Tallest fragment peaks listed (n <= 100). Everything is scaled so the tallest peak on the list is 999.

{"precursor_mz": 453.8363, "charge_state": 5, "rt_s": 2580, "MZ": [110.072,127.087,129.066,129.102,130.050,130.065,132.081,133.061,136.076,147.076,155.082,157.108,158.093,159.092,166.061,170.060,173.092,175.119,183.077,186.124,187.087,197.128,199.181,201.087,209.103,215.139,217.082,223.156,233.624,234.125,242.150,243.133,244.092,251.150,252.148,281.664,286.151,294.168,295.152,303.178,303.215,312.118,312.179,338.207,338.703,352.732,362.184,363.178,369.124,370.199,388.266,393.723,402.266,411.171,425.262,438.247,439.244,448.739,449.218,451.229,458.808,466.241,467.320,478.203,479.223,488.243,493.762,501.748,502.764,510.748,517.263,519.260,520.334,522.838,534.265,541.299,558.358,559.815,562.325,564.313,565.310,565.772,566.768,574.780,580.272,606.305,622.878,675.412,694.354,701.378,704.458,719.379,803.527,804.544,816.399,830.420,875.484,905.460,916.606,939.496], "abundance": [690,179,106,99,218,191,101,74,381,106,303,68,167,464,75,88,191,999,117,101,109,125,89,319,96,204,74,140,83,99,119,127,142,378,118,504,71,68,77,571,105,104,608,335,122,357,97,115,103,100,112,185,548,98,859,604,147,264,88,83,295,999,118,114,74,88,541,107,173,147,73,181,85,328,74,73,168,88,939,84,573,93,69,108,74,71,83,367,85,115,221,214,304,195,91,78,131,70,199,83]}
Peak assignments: 175.119 y1, 312.179 y2, 425.262 y3, 562.325 y4, 281.664 y4^2, 675.412 y5, 338.207 y5^2, 875.484 y7, 438.247 y7^2, 502.764 y8^2, 155.082 b2, 363.178 b4, 478.203 b5, 606.305 b6, 719.379 b7, 905.460 b8, 510.748 b9^2, 574.780 b10^2, 157.108 y1-18, 158.093 y1-17, 294.168 y2-18, 295.152 y2-17, 393.723 y6-18^2, 493.762 y8-18^2, 701.378 b7-18, 501.748 b9-18^2, 565.772 b10-18^2, 127.087 a2, 173.092 int(EA-28), 183.077 int(EA-18), 201.087 int(EA), 209.103 int(AH), 215.139 int(LE-28), 223.156 int(IH-28), 242.150 int(QL), 243.133 int(LE), 244.092 int(N(deam)Q), 251.150 int(IH), 451.229 int(AEIH), 110.072 immonium H, 159.092 immonium W
Proposed peptide: GPAHDKLWN(deam)QLEAEIHLHR
ID confidence: fairly confident
Also possible: GPAHDKLWNQ(deam)LEAEIHLHR - doubtful
The fragments leave the site open.
Mods: deamidation on N9
Calculated mass: 2264.1450 Da
Error: +0.0 ppm
Intensity explained: 53%
Backbone bonds with an ion: 15 of 18
Source protein: Golgi-associated PDZ and coiled-coil motif-containing protein (GOPC, Q9HD26)
Location: 230-248
Taxon: Homo sapiens
Neutral mass: 2264.145 Da
Stretches of unproven order: G1-P2, A3-H4, A13-E14

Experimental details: The sample was sourced from Homo sapiens. The digest was prepared with trypsin. Fragmentation type: HCD.